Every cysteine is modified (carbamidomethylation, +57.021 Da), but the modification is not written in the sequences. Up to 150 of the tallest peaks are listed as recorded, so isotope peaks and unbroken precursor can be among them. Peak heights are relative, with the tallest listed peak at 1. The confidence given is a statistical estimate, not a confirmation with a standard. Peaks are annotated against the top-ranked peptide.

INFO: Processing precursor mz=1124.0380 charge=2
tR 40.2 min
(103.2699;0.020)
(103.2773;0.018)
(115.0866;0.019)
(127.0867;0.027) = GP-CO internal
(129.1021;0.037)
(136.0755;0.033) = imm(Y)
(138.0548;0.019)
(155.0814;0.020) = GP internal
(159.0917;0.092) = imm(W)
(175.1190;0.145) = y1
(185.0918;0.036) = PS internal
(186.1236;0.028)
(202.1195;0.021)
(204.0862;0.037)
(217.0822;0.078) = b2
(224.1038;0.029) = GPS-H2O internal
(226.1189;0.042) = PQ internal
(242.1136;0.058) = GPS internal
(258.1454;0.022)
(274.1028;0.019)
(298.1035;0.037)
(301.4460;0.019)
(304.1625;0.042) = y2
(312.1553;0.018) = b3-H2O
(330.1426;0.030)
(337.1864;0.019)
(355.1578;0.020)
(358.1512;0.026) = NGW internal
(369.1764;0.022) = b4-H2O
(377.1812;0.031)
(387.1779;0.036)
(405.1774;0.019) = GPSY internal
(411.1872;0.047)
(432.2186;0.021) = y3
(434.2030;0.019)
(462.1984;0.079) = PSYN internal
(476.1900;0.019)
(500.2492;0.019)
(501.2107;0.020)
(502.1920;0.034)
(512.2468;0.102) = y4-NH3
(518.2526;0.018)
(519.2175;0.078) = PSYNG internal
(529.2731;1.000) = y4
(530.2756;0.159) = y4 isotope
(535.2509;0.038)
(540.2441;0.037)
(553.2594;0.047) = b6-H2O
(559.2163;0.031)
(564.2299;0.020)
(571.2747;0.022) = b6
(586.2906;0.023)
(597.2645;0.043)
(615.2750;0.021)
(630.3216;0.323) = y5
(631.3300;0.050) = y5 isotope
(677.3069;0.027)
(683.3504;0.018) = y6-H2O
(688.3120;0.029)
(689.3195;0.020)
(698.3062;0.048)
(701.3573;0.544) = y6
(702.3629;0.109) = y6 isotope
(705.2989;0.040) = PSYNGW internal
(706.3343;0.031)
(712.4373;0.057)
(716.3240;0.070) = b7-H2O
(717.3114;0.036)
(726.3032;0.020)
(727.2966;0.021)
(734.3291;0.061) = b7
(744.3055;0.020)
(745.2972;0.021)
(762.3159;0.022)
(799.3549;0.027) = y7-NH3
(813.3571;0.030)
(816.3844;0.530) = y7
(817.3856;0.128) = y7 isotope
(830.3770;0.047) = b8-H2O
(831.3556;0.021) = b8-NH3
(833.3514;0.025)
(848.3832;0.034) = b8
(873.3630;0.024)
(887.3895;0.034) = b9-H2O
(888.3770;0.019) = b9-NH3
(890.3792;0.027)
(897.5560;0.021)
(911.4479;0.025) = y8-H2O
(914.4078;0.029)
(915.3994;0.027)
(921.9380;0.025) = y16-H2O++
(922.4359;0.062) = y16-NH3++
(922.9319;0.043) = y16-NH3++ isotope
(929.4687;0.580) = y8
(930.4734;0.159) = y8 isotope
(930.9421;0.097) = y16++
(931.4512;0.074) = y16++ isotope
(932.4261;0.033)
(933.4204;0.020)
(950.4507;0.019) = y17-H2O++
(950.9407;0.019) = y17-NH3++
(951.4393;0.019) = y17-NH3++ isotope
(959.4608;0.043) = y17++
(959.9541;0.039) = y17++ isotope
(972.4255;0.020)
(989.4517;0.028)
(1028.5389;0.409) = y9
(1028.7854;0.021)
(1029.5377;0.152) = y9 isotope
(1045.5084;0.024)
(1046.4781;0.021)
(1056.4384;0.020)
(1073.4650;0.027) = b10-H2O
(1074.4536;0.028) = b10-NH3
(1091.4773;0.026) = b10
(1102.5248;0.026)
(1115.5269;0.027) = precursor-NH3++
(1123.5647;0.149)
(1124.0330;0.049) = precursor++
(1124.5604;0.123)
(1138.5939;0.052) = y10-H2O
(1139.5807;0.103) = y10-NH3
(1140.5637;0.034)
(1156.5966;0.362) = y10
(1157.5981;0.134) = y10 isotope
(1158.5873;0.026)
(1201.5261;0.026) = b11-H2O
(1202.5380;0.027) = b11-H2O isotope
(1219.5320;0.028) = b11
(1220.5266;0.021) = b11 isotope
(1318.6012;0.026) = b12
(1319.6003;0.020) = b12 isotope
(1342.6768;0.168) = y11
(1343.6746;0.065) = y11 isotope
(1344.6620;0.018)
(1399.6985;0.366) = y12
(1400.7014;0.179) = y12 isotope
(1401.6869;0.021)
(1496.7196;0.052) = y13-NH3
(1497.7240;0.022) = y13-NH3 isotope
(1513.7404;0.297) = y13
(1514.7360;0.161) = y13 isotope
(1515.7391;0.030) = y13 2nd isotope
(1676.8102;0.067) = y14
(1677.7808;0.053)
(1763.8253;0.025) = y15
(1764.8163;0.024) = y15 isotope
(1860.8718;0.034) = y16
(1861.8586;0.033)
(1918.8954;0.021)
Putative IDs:
* TDLGPSYNGWQVLDATPQER [very high]
Chemical formula: C98H147N27O34
Error: +0.5 ppm
Bond coverage: 18 of 19
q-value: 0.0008
Source protein: protein-glutamine gamma-glutamyltransferase (TGM3, F6YMM5)
Taxon: Equus caballus
Neutral mass: 2246.061 Da

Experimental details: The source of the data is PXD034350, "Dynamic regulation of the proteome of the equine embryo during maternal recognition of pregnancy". Material from Equus caballus was analysed. Sample details: material: embryo (conceptus). Enzymatic digestion was performed using trypsin. Acquisition details: instrument Q Exactive HF, fragmentation HCD.